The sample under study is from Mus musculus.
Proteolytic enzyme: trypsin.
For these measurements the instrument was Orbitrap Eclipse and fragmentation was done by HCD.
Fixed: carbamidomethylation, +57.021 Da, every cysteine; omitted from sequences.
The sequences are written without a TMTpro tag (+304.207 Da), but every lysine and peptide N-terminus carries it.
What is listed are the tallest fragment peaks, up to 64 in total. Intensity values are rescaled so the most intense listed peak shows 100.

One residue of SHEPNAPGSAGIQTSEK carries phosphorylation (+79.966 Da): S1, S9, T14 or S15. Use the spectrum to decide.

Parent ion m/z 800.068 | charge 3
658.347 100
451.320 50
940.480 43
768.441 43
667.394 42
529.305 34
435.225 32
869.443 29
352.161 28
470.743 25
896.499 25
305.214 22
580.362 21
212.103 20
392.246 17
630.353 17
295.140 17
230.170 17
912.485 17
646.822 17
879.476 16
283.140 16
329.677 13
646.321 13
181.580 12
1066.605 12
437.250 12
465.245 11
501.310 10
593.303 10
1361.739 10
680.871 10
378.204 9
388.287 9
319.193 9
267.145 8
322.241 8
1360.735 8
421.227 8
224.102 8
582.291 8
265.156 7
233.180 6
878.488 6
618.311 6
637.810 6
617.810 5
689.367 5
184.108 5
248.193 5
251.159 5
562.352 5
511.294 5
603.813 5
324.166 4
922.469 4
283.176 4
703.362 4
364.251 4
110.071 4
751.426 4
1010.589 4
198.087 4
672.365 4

SHEPNAPGS[Phospho]AGIQTSEK, with S9 as the site. Agreement with y4 at 768.441, y5 at 896.499 and y7 at 1066.605 is found for S9 but not for T14. The site that agrees with y3 at 667.394, y4 at 768.441 and y5 at 896.499 is S9 and not S15. The modification must be on S9, not on S1, to fit b2 at 529.305, b3 at 658.347 and b6 at 940.480.

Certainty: 0.99
What each peak is: 451.320 [y1]; 580.362 [y2]; 667.394 [y3]; 768.441 [y4]; 896.499 [y5]; 1066.605 [y7]; 392.246 [b1]; 529.305 [b2]; 265.156 [b2^2]; 658.347 [b3]; 329.677 [b3^2]; 378.204 [b4^2]; 869.443 [b5]; 435.225 [b5^2]; 940.480 [b6]; 470.743 [b6^2]; 562.352 [y2-H2O]; 878.488 [y5-H2O]; 879.476 [y5-NH3]; 1360.735 [y11-H3PO4]; 680.871 [y11-H3PO4^2]; 511.294 [b2-H2O]; 922.469 [b6-H2O]; 582.291 [b9-H3PO4^2]; 617.810 [b10-H3PO4^2]; 646.321 [b11-H3PO4^2]; 364.251 [a1]; 501.310 [a2]; 630.353 [a3]; 912.485 [a6]; 184.108 [int PN-CO]; 212.103 [int PN]; 283.140 [int PNA]; 110.071 [immonium H]; 305.214 [whole tag]; 618.311 [b10-H3PO4^2 13C]; 646.822 [b11-H3PO4^2 13C]; 1361.739 [y11-H3PO4 13C]